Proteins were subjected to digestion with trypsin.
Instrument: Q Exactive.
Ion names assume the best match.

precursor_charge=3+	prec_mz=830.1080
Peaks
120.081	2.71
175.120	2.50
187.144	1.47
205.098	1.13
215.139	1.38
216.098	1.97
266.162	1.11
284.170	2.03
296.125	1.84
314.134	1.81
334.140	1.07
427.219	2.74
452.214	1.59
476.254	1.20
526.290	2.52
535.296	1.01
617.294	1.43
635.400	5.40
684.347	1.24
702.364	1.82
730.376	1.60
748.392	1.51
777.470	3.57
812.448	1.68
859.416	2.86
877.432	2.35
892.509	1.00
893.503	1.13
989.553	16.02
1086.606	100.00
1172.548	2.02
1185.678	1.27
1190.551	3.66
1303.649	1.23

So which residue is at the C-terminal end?
R, that is, arginine.

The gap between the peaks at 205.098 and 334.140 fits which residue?
With a residue mass of 129.043, glutamate (E) matches the gap of 129.042.

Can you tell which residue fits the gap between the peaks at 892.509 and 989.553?
Delta = 97.044; match: proline (P) (residue mass 97.053).

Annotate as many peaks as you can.
1086.606 → y10
989.553 → y9
635.400 → y5
1190.551 → b11
777.470 → y7
859.416 → b8-H2O
427.219 → internal IEPS
120.081 → F immonium
526.290 → internal PSEIV
175.120 → y1
877.432 → b8
1172.548 → b11-H2O
296.125 → internal EPS-H2O
314.134 → internal EPS
730.376 → b7-H2O
452.214 → internal PPDAA
748.392 → b7
187.144 → internal LT-CO
617.294 → b6-H2O
215.139 → internal LT
1185.678 → y11
1303.649 → b12
205.098 → b2
334.140 → b3
535.296 → y10-NH3^2
892.509 → y8

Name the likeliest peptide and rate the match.
FGESLTIEPSEIVPPDAAPILHR (secure, 99%)

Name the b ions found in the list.
b2, b3, b7, b8, b11 and b12.

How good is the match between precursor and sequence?
The m/z calculates to 830.1076, so the error is +0.5 ppm.

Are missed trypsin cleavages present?
None were missed.

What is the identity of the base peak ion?
The peak at m/z 1086.606 is the ion y10, which here means the last 10 residues (PPDAAPILHR), charge 1+.